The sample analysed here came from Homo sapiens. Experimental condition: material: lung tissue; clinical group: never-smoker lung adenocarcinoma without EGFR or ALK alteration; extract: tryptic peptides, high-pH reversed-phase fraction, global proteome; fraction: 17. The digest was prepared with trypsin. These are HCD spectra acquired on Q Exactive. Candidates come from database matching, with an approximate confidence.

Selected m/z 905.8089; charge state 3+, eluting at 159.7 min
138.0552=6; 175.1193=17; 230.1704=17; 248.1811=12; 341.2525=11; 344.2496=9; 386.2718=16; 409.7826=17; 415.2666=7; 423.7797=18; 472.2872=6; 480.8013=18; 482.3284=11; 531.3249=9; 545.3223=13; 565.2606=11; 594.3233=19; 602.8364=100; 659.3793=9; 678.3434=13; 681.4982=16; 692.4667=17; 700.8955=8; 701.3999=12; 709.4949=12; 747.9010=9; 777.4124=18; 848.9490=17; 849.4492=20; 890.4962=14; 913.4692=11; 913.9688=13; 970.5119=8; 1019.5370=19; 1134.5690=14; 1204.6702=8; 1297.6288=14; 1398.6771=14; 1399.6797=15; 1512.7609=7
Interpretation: [TMT6plex]-RIPIHNEDITYDELVLMMQR
Estimated confidence: confident, 99%
Chemical formula: C116[13C]4H196N31[15N]O35S2
Monoisotopic mass: 2714.4087 Da
Share of listed intensity explained: 86%
Cleavages seen: 15 of 19
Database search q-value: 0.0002
Source protein: Protein TFG (TFG, Q92734)
Species: Homo sapiens
Stretches of unproven order: I2-I4, M17-Q19
Matched peaks:
175.1193: y1
565.2606: y4
678.3434: y5
777.4124: y6
890.4962: y7
1019.5370: y8
1134.5690: y9
1297.6288: y10
1398.6771: y11
386.2718: b1
709.4949: b4
423.7797: b5 2+
480.8013: b6 2+
545.3223: b7 2+
1204.6702: b8
602.8364: b8 2+
659.3793: b9 2+
848.9490: b12 2+
913.4692: b13 2+
482.3284: b2-NH3
692.4667: b4-NH3
415.2666: b5-NH3 2+
472.2872: b6-NH3 2+
594.3233: b8-NH3 2+
700.8955: b10-H2O 2+
681.4982: a4
230.1704: intact tag
701.3999: b10-H2O 2+ isotope
849.4492: b12 2+ isotope
913.9688: b13 2+ isotope
1399.6797: y11 isotope